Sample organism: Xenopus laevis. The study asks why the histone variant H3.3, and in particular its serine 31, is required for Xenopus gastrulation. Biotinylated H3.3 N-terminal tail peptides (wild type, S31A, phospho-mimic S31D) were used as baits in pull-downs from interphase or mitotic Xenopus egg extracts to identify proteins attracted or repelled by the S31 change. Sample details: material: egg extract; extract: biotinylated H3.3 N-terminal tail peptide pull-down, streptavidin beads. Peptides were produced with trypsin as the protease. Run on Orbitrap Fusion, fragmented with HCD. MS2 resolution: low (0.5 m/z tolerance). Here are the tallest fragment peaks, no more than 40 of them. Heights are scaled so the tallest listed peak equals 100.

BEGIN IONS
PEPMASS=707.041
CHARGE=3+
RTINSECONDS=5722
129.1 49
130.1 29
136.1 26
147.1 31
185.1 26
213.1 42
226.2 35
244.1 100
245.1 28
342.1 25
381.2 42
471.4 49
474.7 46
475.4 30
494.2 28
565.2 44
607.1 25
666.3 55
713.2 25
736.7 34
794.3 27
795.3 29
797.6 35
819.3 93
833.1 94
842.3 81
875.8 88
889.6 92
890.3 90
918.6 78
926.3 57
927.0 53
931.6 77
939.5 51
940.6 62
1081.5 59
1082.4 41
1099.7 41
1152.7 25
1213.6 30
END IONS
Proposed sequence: NLRDVDEVASLLQTAIM(ox)SK
ID confidence: good, 95%
Elemental formula: C89H155N25O32S
Bonds covered: 11 of 18
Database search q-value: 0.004
Order not shown by the fragments: N1-D6, A9-S10, M17-S18
Annotation:
| m/z | ion |
|---|---|
| 147.1 | y1 |
| 381.2 | y3 |
| 494.2 | y4 |
| 565.2 | y5 |
| 666.3 | y6 |
| 794.3 | y7 |
| 713.2 | b6 |
| 842.3 | b7 |
| 471.4 | b8++ |
| 1099.7 | b10 |
| 607.1 | b11++ |
| 129.1 | y1-H2O |